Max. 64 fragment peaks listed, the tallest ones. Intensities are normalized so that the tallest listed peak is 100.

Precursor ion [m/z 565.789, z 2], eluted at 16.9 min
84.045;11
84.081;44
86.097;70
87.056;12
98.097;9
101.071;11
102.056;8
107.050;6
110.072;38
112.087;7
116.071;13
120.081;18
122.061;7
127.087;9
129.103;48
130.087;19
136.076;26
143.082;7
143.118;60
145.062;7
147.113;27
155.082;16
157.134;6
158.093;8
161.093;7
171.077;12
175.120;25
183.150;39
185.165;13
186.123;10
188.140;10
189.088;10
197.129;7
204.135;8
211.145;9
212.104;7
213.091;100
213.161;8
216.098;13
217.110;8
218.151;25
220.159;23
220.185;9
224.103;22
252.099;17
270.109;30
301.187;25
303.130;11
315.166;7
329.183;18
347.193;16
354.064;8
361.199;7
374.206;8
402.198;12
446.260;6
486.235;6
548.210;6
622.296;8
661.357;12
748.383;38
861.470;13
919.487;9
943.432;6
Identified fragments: y1 +K at 147.113, y2 +A at 218.151, y3 +E at 347.193, y4 +V at 446.260, y6 +TN at 661.357, y7 +S at 748.383, y8 +L at 861.470, b3 +DGP at 270.109, y1-H2O at 129.103, y1-NH3 at 130.087, y3-H2O at 329.183, b3-H2O at 252.099, a2 at 145.062, internal-STN at 303.130, internal-TNV at 315.166, internal-STNV at 402.198, E-H2O immonium at 84.045, K-NH3 immonium at 84.081, L/I immonium at 86.097, N immonium at 87.056, E immonium at 102.056
Peptide matches:
1. DGPLSTNVEAK | 99%
PTMs: none | Calculated mass: 1129.5615 Da | Share of listed intensity explained: 41% | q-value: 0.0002 | From protein: Non-selective voltage-gated ion channel 1 (POR1, P04840) | Order taken from the database: D1-P3, T6-N7

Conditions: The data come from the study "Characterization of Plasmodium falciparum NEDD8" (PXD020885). The sample was taken from Saccharomyces cerevisiae. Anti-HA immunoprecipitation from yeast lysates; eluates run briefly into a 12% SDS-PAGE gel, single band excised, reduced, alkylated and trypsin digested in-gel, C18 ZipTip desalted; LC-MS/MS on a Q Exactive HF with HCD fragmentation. Sample details: strain: BY4741; material: anti-HA immunoprecipitate of cell lysate; genotype: rub1 deletion expressing HA-tagged P. falciparum NEDD8; treatment: anti-HA immunoprecipitation; medium: YPD; extract: in-gel tryptic digest. The protease here was trypsin. Acquisition details: instrument Q Exactive HF, fragmentation HCD.